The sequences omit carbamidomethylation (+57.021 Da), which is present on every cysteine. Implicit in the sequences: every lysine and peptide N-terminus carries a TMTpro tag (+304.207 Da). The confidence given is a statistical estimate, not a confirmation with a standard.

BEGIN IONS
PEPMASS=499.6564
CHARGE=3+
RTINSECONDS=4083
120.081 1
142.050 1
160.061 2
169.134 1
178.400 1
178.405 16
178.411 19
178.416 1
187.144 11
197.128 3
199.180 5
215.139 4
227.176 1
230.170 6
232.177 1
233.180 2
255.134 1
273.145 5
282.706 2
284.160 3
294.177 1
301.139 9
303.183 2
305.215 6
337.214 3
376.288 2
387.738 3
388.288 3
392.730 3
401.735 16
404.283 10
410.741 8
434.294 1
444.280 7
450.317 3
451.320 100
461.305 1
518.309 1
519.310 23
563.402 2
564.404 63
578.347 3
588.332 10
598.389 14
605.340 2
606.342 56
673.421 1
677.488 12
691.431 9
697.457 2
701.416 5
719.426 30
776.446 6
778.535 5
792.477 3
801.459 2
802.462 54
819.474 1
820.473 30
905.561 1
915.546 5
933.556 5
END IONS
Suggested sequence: VDSLTLLK
Estimated confidence: 99%
Alternative assignments: -
Modified residues: only the fixed ones
Elemental formula: C56[13C]14H123N11[15N]4O19
Calculated monoisotopic mass: 1495.9471 Da
Mass error: +0.2 ppm
Bonds covered: 7 of 7
Taxon: Homo sapiens
Precursor neutral mass: 1495.947 Da
Stretches of unproven order: none
Peak annotations: {"y1": 451.320, "y2": 564.404, "y2^2": 282.706, "y3": 677.488, "y4": 778.535, "b1": 404.283, "b2": 519.310, "b3": 606.342, "b4": 719.426, "b5": 820.473, "b6": 933.556, "y1-NH3": 434.294, "b3-H2O": 588.332, "b4-H2O": 701.416, "b5-H2O": 802.462, "b6-H2O": 915.546, "a1": 376.288, "a3": 578.347, "a4": 691.431, "a5": 792.477, "a6": 905.561, "internal LT-CO": 187.144, "internal LT-H2O": 197.128, "internal LL-CO": 199.180, "internal LT": 215.139, "internal LL": 227.176, "tag ion": 305.215}

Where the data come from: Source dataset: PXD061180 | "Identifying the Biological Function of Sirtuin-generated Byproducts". Source species: Homo sapiens. The digest was prepared with trypsin. Fragmentation by HCD; spectra measured on Orbitrap Fusion Lumos.